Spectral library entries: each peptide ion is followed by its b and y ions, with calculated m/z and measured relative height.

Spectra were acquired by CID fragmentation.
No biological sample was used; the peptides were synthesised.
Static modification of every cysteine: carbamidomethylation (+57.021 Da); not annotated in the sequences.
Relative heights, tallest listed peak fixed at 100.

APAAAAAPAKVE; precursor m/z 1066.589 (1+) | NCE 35
311.171	3	b4
375.224	3	y3
382.208	8	b5
453.246	21	b6
524.283	32	b7
543.314	48	y5
614.351	15	y6
621.336	5	b8
685.388	7	y7
692.373	6	b9
756.425	6	y8
820.468	17	b10
827.462	11	y9
898.499	11	y10
919.536	100	b11
995.552	3	y11

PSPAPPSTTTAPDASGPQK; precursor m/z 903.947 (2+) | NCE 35
353.182	5	b4
372.224	1	y3
429.246	1	y4
450.235	1	b5
587.315	8	y6
727.860	100	y15^2
763.378	2	y16^2
799.394	12	y8
811.905	30	y17^2
855.421	5	y18^2
870.432	3	y9
971.479	2	y10
1008.500	4	b11
1072.527	4	y11
1173.575	2	y12
1220.579	6	b13
1260.607	2	y13
1291.616	1	b14
1357.659	4	y14
1454.712	22	y15

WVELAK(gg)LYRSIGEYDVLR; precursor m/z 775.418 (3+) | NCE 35
286.155	4	b2
387.271	3	y3
415.198	4	b3
502.298	2	y4
528.282	2	b4
599.319	4	b5
604.325	12	y10^2
637.356	10	b9^2
665.362	6	y5
680.872	9	b10^2
685.857	17	y11^2
737.414	41	b11^2
742.399	12	y12^2
794.404	4	y6
830.446	2	b13^2
841.457	2	b6
851.426	42	y7
863.468	16	y13^2
898.986	25	y14^2
911.978	2	b14^2
954.541	4	b7
955.528	25	y15^2
964.510	3	y8
969.491	2	b15^2
1020.050	100	y16^2
1051.542	8	y9
1069.584	3	y17^2
1075.568	2	b17^2
1117.604	3	b8

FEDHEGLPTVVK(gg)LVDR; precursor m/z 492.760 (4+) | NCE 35
175.119	7	y1
248.817	7	y5^3
251.653	2	y4^2
277.118	6	b2
290.146	16	y2
329.627	3	b5^2
348.545	1	y8^3
358.138	3	b6^2
372.722	27	y5^2
380.896	38	y9^3
389.214	38	y3
392.145	5	b3
414.680	14	b7^2
422.256	25	y6^2
437.598	1	y11^3
463.206	6	b8^2
471.790	100	y7^2
480.612	4	y12^3
502.298	47	y4
513.730	12	b9^2
522.314	6	y8^2
526.298	5	y13^3
527.275	9	b13^3
529.204	4	b4
560.298	2	b14^3
563.264	20	b10^2
564.641	44	y14^3
570.840	93	y9^2
598.640	6	b15^3
607.655	21	y15^3
612.798	9	b11^2
627.382	2	y10^2
655.893	4	y11^2
658.247	1	b5
715.268	7	b6
720.414	2	y12^2
733.867	2	b12^2
744.436	14	y5
790.409	2	b13^2
828.352	31	b7
843.505	4	y6
942.573	1	y7
1026.453	2	b9
1125.521	2	b10

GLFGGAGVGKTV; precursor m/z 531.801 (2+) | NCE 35
171.113	2	b2
219.134	41	y2
318.181	10	b3
347.229	17	y3
375.203	7	b4
404.250	63	y4
422.737	10	b10^2
432.224	5	b5
446.748	75	y10^2
473.261	100	b11^2
503.319	43	y5
560.340	46	y6
631.377	14	y7
659.351	36	b8
688.399	18	y8
716.373	10	b9
745.420	37	y9
844.468	83	b10
892.489	17	y10
945.515	46	b11

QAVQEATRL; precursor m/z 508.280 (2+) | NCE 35
200.103	12	b2
288.203	42	y2
299.171	26	b3
359.198	43	y6^2
389.251	54	y3
408.732	16	y7^2
427.230	8	b4
442.733	100	b8^2
444.251	6	y8^2
460.288	80	y4
556.273	6	b5
589.330	77	y5
627.310	2	b6
717.389	49	y6
728.357	3	b7
816.457	32	y7
887.495	2	y8

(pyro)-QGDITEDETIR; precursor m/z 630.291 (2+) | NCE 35
284.088	3	b3
288.203	18	y2
389.251	33	y3
397.172	27	b4
488.751	7	y8^2
498.219	40	b5
518.293	25	y4
546.264	16	y9^2
574.775	4	y10^2
742.289	9	b7
762.363	67	y6
863.411	100	y7
871.332	16	b8
972.379	20	b9
1085.463	18	b10

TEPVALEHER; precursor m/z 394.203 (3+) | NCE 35
231.098	23	b2
475.756	100	y8^2
754.384	1	y6

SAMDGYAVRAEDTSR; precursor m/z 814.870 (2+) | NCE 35
363.199	25	y3
478.226	4	y4
607.268	2	y5
612.802	100	y11^2
670.315	2	y12^2
678.305	6	y6
771.354	1	y14^2
951.435	2	b9
1151.515	7	b11
1266.542	37	b12
1454.622	2	b14

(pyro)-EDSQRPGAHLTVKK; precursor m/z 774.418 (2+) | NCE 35
275.208	11	y2
314.098	4	b3
374.276	6	y3
412.188	1	b8^2
427.266	2	y8^2
442.157	2	b4
475.324	12	y4
480.718	19	b9^2
537.260	9	b10^2
553.843	3	y10^2
587.784	26	b11^2
588.408	31	y5
598.258	29	b5
617.873	12	y11^2
637.318	27	b12^2
661.389	60	y12^2
695.311	6	b6
701.365	100	b13^2
725.467	11	y6
752.332	51	b7
796.504	1	y7
823.369	15	b8
853.525	2	y8
950.578	16	y9
960.428	26	b9
1073.512	42	b10
1106.679	1	y10
1174.560	24	b11
1234.738	1	y11
1273.628	44	b12
1321.770	1	y12
1401.723	10	b13

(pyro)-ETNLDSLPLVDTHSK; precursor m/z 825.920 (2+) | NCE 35
327.130	10	b3
371.204	1	y3
440.214	25	b4
448.745	2	y8^2
472.251	5	y4
548.803	2	y10^2
555.241	17	b5
587.278	17	y5
606.317	2	y11^2
642.273	15	b6
662.859	2	y12^2
686.347	8	y6
709.352	2	b13^2
719.880	3	y13^2
755.357	2	b7
799.431	3	y7
896.484	100	y8
1009.568	9	y9
1064.562	2	b10
1096.600	16	y10
1211.627	10	y11
1417.696	1	b13
1504.728	1	b14

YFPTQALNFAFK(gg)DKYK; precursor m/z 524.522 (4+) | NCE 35
310.176	4	y2
311.139	11	b2
425.556	2	y9^3
463.250	3	y10^3
471.756	2	y6^2
486.930	3	y11^3
507.274	6	y7^2
509.239	2	b4
580.809	10	y8^2
595.970	100	b14^3
637.298	26	b5
644.672	1	y15^3
694.372	7	y10^2
708.335	11	b6
729.891	12	y11^2
793.920	2	y12^2